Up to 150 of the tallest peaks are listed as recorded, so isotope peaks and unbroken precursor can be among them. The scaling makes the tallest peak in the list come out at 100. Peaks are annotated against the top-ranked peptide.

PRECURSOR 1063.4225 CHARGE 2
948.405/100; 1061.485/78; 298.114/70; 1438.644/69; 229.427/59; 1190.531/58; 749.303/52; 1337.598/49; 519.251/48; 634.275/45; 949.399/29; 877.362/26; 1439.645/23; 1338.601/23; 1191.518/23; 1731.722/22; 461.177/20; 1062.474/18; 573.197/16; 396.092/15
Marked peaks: 519.251 y4, 634.275 y5 +D, 749.303 y6 +D, 877.362 y7 +Q, 948.405 y8 +A, 1061.485 y9 +L, 1190.531 y10 +E, 1337.598 y11 +F, 1438.644 y12 +T, 396.092 b3 +NNS[Phospho], 298.114 b3-H3PO4, 461.177 b4-H3PO4, 1338.601 y11 iso1, 1439.645 y12 iso1
Potential peptides:
1) NNS[Phospho]YETFELAQDDETNR	very high
Mods: phosphorylation on S3
Chemical formula: C84H125N24O39P
Theoretical neutral mass: 2124.8273 Da
Backbone bonds with an ion: 10 of 16
Protein: Tensin homolog (tns-1, H2L045)
Position in protein: 358-374
Organism: Caenorhabditis elegans
Measured neutral mass: 2124.830 Da

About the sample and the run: The biological material was derived from Caenorhabditis elegans. The sample: material: whole animals, neuronal proteins labelled by TurboID; genotype: pan-neuronal pkc-1(A160E) gain of function; pan-neuronal TurboID; time: young adult; extract: streptavidin-enriched proteins, phosphopeptides. The protease used was trypsin. Fragmentation was carried out by HCD, with Q Exactive HF as the instrument.